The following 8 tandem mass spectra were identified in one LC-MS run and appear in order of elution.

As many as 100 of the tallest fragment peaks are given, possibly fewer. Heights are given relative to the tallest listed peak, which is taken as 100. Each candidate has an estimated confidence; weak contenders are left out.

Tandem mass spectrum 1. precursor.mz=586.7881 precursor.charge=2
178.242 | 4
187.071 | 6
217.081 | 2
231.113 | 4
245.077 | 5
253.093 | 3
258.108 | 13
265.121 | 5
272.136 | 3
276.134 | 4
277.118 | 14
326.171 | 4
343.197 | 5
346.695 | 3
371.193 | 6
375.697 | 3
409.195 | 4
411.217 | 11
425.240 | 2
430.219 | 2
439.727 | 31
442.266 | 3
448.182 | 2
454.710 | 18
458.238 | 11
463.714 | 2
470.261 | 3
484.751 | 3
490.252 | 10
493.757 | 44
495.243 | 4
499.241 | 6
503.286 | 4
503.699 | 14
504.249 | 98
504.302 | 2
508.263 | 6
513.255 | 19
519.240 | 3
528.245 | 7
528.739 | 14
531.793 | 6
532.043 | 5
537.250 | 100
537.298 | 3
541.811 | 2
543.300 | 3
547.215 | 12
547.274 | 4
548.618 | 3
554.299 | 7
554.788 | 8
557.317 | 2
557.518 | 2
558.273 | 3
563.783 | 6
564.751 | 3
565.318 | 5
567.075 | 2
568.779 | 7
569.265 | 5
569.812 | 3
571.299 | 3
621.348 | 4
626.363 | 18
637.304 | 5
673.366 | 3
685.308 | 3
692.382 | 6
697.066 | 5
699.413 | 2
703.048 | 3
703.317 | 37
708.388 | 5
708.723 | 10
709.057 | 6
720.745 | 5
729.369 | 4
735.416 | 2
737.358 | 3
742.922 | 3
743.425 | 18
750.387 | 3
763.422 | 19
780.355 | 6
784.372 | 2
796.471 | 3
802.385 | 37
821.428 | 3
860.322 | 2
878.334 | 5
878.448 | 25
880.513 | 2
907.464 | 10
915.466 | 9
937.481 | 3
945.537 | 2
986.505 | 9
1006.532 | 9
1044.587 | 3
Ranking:
- GEALVRHDEF (confident)
Fragment matches: 187.07 b2, 217.08 internal DE-CO, 245.08 internal DE, 253.09 internal HD, 258.11 b3, 277.12 y2-H2O, 343.20 a4, 371.19 b4, 409.20 internal RHD, 439.73 b8++, 442.27 a5, 458.24 y7++, 470.26 b5, 484.75 y8-H2O++, 493.76 y8++, 495.24 b9-H2O++, 504.25 b9++, 508.26 internal VRHD, 547.22 y4, 558.27 y9++, 626.36 b6, 685.31 y5-H2O, 703.32 y5, 763.42 b7, 784.37 y6-H2O, 802.39 y6, 878.45 b8, 915.47 y7, 986.51 y8

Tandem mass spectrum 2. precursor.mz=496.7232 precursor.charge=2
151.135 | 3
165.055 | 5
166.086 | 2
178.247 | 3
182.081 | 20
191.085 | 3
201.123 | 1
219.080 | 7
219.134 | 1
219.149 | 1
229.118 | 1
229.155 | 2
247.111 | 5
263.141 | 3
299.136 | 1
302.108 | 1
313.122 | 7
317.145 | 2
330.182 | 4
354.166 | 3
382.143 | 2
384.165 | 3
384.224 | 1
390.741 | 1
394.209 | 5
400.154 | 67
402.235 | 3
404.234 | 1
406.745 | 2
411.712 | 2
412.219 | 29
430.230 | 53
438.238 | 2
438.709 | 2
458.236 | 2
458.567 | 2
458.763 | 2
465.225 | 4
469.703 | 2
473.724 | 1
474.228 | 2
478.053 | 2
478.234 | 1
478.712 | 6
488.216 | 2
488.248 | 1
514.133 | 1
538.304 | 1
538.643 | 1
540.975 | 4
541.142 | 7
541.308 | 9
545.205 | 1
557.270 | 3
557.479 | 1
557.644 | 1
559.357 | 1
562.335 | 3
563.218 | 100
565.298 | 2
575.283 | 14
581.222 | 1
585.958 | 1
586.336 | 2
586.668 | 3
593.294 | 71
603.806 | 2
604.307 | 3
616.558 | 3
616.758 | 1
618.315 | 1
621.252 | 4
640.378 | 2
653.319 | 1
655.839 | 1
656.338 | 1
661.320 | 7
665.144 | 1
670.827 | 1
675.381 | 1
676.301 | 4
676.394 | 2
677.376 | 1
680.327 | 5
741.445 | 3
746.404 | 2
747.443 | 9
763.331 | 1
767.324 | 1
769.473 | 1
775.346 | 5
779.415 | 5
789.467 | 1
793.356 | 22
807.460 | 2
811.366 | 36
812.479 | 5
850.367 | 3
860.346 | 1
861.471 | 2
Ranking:
- AASSIYSMY (confident)
Fragment matches: 182.08 y1, 191.09 internal SM-CO, 201.12 internal SI, 219.08 internal SM, 299.14 b4-H2O, 313.12 y2, 317.15 b4, 382.14 y3-H2O, 400.15 y3, 402.24 a5, 412.22 b5-H2O, 430.23 b5, 545.21 y4-H2O, 563.22 y4, 565.30 a6, 575.28 b6-H2O, 593.29 b6, 676.30 y5, 680.33 b7, 763.33 y6, 793.36 b8-H2O, 811.37 b8, 850.37 y7

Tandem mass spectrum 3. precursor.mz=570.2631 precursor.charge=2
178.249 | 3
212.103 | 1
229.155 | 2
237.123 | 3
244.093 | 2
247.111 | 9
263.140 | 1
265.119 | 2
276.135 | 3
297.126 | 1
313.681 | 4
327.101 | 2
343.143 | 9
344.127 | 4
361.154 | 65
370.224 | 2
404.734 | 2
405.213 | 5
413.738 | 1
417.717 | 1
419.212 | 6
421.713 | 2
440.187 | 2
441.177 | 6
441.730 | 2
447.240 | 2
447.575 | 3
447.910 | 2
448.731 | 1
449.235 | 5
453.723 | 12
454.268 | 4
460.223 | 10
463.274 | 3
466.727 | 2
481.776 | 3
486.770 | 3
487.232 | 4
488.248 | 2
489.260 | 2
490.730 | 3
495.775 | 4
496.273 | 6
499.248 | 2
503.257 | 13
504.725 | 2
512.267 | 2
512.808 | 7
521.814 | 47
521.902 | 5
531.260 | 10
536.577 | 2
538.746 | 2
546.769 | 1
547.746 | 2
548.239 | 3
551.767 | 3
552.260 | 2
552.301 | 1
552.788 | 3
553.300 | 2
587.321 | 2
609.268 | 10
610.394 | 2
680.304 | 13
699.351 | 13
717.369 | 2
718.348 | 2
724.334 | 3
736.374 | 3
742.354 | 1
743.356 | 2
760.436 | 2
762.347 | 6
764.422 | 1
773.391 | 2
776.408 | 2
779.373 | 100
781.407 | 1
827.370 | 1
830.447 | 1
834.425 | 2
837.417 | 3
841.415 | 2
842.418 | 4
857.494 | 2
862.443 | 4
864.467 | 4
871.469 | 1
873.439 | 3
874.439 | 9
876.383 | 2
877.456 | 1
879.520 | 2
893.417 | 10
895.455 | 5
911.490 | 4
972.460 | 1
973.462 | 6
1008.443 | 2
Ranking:
- YYNPAAVNPM (confident)
Fragment matches: 212.10 internal NP, 247.11 y2, 343.14 y3-H2O, 344.13 y3-NH3, 361.15 y3, 441.18 b3, 460.22 y4, 531.26 y5, 609.27 b5, 680.30 b6, 699.35 y7, 762.35 b7-NH3, 779.37 b7, 876.38 b8-NH3, 893.42 b8, 972.46 b9-H2O

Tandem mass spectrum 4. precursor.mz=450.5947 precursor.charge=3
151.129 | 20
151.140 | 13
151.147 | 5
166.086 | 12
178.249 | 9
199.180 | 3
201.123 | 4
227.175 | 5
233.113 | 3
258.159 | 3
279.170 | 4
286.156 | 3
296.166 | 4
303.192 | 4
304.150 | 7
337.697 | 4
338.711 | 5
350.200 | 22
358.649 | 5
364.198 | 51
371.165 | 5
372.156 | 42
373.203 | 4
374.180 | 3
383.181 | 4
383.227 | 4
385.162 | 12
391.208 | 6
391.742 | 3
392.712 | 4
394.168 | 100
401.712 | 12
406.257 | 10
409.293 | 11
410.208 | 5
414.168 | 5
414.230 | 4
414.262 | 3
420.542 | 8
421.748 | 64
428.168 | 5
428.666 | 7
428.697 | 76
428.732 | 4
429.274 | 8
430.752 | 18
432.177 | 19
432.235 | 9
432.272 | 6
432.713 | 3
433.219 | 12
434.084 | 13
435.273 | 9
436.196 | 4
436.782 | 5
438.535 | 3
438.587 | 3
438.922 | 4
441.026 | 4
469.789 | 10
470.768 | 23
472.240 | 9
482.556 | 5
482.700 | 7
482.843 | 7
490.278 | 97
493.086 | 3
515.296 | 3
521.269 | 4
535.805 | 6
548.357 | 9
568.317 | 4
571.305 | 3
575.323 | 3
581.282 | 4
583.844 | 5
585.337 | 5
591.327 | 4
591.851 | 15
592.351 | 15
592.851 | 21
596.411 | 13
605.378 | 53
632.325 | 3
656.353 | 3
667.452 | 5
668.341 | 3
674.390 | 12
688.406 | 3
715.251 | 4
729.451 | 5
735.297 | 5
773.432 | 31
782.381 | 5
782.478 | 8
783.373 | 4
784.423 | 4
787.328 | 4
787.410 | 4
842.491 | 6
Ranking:
- RYAVPSAGLRLF (confident)
Fragment matches: 166.09 y1, 279.17 y2, 303.19 y5++, 338.71 y6++, 364.20 b7-H2O++, 373.20 b7++, 374.18 b3-NH3, 391.21 b3, 392.71 b8-H2O++, 401.71 b8++, 421.75 y8-H2O++, 430.75 y8++, 435.27 y3, 490.28 b4, 548.36 y4, 583.84 b11-H2O++, 592.85 b11++, 605.38 y5, 656.35 b6-H2O, 842.49 y8-H2O

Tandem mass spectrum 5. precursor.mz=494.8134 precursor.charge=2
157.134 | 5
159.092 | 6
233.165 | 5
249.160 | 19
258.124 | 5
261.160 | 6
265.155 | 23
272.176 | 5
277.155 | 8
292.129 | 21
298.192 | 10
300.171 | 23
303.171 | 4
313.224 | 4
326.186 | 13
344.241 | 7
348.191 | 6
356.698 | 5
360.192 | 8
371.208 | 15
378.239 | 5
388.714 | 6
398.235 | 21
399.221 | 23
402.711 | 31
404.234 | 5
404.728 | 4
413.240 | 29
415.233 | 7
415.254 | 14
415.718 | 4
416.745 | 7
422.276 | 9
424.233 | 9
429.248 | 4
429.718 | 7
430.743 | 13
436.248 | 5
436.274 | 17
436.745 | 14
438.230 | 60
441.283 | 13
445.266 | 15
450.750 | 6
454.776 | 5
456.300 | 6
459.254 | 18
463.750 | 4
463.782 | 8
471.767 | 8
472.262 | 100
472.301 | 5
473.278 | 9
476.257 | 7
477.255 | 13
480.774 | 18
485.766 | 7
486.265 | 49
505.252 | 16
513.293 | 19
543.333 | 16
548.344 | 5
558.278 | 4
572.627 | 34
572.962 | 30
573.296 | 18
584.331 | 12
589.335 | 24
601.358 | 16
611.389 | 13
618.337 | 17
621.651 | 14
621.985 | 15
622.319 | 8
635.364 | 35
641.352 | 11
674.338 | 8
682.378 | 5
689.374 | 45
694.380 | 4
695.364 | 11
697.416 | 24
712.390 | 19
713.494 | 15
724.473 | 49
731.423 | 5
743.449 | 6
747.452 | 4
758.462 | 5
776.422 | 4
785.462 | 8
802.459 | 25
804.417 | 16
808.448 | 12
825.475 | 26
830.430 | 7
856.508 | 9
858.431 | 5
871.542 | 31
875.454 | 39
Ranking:
- KIAGAGLLFV (probable)
Fragment matches: 265.16 y2, 313.22 b3, 378.24 y3, 436.27 b9++, 441.28 b5, 548.34 y5, 611.39 b7, 724.47 b8, 871.54 b9

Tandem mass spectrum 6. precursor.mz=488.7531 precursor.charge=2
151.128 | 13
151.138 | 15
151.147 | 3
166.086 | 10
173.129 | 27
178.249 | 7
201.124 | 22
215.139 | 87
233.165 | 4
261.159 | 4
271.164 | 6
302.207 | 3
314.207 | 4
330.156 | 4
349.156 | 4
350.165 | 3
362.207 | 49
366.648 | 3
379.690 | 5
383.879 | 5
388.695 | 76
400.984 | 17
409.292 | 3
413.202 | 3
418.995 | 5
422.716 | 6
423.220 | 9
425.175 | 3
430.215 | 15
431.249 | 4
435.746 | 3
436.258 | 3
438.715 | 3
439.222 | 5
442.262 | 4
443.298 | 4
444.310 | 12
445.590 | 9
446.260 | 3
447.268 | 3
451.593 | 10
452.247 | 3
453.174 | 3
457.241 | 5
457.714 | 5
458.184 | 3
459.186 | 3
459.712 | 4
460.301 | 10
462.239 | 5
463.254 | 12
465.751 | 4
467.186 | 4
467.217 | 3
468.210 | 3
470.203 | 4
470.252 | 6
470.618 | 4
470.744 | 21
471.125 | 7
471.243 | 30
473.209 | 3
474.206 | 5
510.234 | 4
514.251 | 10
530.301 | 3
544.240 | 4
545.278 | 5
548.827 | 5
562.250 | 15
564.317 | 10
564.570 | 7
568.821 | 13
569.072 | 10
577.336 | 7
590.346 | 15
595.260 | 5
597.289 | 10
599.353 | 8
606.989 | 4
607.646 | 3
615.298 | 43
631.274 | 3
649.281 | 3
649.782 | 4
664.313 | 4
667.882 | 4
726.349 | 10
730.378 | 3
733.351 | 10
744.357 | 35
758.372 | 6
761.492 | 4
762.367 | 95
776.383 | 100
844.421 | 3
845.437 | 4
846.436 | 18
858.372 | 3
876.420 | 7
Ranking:
- SLPDTTFPV (confident)
Fragment matches: 173.13 a2, 201.12 b2, 215.14 y2, 362.21 y3, 413.20 b4, 463.25 y4, 514.25 b5, 562.25 internal PDTTF, 597.29 b6-H2O, 615.30 b6, 744.36 b7-H2O, 758.37 y7-H2O, 762.37 b7, 776.38 y7

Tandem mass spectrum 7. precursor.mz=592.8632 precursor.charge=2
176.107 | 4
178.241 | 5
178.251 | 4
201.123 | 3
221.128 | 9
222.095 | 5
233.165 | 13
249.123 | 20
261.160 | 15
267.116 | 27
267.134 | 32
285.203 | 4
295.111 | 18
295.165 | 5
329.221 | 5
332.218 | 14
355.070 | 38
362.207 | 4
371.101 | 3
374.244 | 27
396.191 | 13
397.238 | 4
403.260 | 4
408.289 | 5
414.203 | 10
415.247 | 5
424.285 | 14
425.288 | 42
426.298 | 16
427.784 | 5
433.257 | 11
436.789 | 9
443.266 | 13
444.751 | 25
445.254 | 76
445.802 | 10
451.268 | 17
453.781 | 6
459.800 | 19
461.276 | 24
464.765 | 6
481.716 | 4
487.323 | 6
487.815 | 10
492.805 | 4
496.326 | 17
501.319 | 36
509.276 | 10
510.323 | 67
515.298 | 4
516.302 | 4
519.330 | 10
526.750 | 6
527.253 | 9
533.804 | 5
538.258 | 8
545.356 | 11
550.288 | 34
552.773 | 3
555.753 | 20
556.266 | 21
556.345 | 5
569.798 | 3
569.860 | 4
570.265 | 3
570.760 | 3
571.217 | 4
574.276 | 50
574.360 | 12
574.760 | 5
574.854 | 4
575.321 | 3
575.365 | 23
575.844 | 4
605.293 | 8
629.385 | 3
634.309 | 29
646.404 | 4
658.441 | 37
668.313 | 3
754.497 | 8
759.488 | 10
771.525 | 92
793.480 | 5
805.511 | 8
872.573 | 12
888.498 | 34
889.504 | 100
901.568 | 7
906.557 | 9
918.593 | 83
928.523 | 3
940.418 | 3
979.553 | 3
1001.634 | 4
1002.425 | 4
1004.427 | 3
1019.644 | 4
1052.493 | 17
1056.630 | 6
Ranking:
- KRFLLLFTF (confident)
Fragment matches: 249.12 y2-H2O, 267.13 y2, 285.20 b2, 362.21 internal LFT, 374.24 internal FLL, 396.19 y3-H2O, 414.20 y3, 415.25 b3-NH3, 459.80 b7++, 501.32 b8-H2O++, 509.28 y4-H2O, 510.32 b8++, 545.36 b4, 658.44 b5, 754.50 b6-NH3, 771.53 b6, 901.57 b7-NH3, 918.59 b7, 1001.63 b8-H2O, 1019.64 b8, 1056.63 y8

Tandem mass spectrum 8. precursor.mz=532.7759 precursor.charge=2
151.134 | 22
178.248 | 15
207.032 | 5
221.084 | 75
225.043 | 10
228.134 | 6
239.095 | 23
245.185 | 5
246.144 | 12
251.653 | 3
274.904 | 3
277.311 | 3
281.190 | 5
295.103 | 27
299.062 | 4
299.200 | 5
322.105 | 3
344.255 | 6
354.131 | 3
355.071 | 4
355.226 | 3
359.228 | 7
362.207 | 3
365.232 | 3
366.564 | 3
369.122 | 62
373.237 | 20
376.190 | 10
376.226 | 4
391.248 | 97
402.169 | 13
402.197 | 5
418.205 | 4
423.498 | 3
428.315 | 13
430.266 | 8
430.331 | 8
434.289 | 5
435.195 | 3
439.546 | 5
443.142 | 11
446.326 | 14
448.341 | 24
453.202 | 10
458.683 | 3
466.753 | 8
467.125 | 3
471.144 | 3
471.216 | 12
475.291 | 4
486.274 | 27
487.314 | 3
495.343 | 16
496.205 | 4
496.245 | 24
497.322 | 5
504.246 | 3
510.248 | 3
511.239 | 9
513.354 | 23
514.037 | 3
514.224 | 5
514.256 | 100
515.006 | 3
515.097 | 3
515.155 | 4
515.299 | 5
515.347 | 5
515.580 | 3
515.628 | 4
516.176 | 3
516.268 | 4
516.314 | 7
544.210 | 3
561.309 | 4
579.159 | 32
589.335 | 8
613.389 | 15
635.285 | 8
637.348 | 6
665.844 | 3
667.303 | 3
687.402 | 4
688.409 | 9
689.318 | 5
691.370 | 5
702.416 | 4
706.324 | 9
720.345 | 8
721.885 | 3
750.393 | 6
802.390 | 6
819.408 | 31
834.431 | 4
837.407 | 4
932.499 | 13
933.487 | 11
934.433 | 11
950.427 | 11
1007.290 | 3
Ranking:
- NLFEMAINL (probable)
Fragment matches: 228.13 b2, 246.14 y2, 359.23 y3, 430.27 y4, 504.25 b4, 561.31 y5, 635.29 b5, 706.32 b6, 819.41 b7, 837.41 y7, 932.50 y8-H2O

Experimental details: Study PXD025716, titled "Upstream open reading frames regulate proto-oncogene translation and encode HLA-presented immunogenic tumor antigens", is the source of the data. Organism: Homo sapiens. Recorded for this sample: material: CD34-enriched hematopoietic progenitor cells from mobilized blood; clinical group: benign (no hematological malignancy); extract: HLA class I peptides (W6/32 immunoaffinity); method: nano-LC-MS/MS, Orbitrap Fusion Lumos, CID, positive. The peptides were analyzed without enzymatic digestion. Fragmentation by CID.